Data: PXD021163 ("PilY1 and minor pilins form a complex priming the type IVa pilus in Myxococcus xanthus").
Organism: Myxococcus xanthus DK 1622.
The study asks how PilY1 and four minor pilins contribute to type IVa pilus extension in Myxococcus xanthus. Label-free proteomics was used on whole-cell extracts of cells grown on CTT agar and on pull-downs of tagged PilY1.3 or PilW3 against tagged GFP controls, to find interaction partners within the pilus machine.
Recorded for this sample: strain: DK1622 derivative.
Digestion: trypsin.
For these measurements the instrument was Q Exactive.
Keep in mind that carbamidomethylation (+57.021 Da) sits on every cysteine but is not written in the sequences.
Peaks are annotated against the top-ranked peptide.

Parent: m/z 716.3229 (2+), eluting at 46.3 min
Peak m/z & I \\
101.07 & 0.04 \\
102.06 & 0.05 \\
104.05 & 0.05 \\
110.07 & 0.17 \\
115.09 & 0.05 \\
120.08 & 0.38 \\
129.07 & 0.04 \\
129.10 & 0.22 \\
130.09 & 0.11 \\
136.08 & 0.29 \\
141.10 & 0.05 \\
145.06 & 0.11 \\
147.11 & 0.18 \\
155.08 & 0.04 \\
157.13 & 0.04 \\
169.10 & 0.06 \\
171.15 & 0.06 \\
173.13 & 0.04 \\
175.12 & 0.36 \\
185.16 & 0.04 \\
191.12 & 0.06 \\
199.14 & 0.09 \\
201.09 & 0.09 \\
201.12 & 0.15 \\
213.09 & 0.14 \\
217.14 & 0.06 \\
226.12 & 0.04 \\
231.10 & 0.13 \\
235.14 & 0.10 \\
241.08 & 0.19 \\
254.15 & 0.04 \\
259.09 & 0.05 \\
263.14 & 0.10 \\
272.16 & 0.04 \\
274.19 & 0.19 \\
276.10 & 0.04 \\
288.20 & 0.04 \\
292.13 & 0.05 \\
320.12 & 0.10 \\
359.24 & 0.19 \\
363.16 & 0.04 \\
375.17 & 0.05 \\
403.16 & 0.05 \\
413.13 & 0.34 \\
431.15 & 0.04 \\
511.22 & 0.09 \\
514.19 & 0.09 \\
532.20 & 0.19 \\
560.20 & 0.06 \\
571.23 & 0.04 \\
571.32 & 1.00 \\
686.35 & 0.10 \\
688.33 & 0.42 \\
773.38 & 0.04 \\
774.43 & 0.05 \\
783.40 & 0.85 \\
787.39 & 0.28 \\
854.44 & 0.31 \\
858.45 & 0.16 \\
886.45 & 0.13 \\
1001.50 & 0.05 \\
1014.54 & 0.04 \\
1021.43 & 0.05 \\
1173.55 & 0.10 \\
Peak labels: a1 at 102.06, immonium F at 120.08, int AP-CO at 141.10, int AP at 169.10, y1 at 175.12, int PD at 213.09, a2 at 231.10, b2-H2O at 241.08, b2 at 259.09, y2 at 288.20, int DGF at 320.12, y3 at 359.24, b4-H2O at 413.13, b5-H2O at 560.20, y5 at 571.32, y6 at 686.35, y7 at 783.40, y8 at 854.44, y9 at 1001.50, y11 at 1173.55
Putative IDs:
1. EEDGFAPDPDAIR, confident
PTMs: none
Chemical formula: C61H90N16O24
Calculated mass: 1430.6314 Da
Bonds covered: 9 of 12
Source protein: Aminotransferase (MXAN_3386, Q1D6Z0)
Position in protein: 145-157